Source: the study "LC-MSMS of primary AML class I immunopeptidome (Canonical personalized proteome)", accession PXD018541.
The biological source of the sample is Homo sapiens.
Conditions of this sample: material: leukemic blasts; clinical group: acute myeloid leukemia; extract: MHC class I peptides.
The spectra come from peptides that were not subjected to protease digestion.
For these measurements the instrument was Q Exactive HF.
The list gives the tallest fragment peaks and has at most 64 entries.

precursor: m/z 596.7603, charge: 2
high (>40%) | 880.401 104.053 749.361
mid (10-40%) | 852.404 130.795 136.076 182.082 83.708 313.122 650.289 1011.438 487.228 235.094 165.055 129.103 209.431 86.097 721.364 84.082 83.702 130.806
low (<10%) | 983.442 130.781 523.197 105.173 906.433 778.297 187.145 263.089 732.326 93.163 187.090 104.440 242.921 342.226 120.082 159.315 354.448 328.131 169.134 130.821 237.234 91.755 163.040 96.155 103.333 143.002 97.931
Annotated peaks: immonium M (104.053), immonium Y (136.076), y1 (182.082), internal-MM-CO (235.094), internal-MM (263.089), y2 (313.122), b4 (487.228), b5 (650.289), a6 (721.364), b6-NH3 (732.326), b6 (749.361), a7 (852.404), b7 (880.401), a8 (983.442), b8 (1011.438)
Candidate sequences:
- TRNDYVMMY (confidence 0.99)
Theoretical neutral mass: 1191.5053 Da; Precursor mass error: +0.7 ppm; Backbone bonds with an ion: 5 of 8; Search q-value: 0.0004; From protein: Exportin-6 (XPO6, Q96QU8); Position in protein: 55-63; Taxon: Homo sapiens